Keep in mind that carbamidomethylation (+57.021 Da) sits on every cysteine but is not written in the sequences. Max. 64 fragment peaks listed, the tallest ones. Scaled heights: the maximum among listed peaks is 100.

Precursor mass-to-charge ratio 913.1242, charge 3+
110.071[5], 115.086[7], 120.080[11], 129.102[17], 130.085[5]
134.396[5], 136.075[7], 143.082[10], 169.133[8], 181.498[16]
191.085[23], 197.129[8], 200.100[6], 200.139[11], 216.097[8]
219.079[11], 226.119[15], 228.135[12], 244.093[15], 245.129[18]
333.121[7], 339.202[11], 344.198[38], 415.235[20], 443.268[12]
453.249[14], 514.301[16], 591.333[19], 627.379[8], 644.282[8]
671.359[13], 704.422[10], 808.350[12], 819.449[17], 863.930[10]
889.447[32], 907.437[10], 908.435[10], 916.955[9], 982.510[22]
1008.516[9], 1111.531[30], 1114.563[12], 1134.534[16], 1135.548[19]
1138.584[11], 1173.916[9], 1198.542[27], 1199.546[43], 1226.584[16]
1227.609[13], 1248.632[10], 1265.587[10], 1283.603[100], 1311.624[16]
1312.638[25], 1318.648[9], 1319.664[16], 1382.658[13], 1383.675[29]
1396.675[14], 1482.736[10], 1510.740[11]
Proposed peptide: SMNETVKVPQLNIGDEYDITELTK
Posterior probability: 99%
Calculated mass: 2736.3528 Da; Share of listed intensity explained: 52%; Bond coverage: 14 of 23; Protein: Dihydrolipoamide acetyltransferase component of pyruvate dehydrogenase complex (TGME49_319920, A0A125YJJ9); Location: 444-467; Observed mass: 2736.351 Da; Order taken from the database: S1-M2, T5-V8, P9-Q10, T20-K24
Peaks accounted for: y5 = 591.333; y6 +I = 704.422; y7 +D = 819.449; y8 +Y = 982.510; y9 +E = 1111.531; y10 +D = 1226.584; y11 +G = 1283.603; y12 +I = 1396.675; y13 +N = 1510.740; y20^2 = 1138.584; b2 +SM = 219.079; b3 +N = 333.121; b8 = 889.447; b10 +PQ = 1114.563; y1-H2O = 129.102; y1-NH3 = 130.085; y6-NH3^2 = 344.198; y11-H2O = 1265.587; b6-H2O = 644.282; a2 = 191.085; precursor-NH3^3 = 907.437; int. LN-CO = 200.139; int. NE-CO = 216.097; int. PQ = 226.119; int. LN = 228.135; int. NE = 244.093; int. PQL = 339.202; int. PQLN = 453.249; imm(Y) = 136.075
Probably co-isolated: VPFVAISGFVGDNM[+15.9949]VEK [z=2] - b2 = 197.129; b4 = 443.268; b5 = 514.301; y7 = 808.350; y11 = 1198.542; y12 = 1311.624; y13 = 1382.658

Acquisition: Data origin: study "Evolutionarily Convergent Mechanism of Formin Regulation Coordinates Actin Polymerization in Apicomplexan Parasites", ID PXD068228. Sample origin: Toxoplasma gondii ME49. Sample conditions: strain: ME49; extract: in-gel tryptic digest. Protein digestion was performed with trypsin. Run on Orbitrap Eclipse.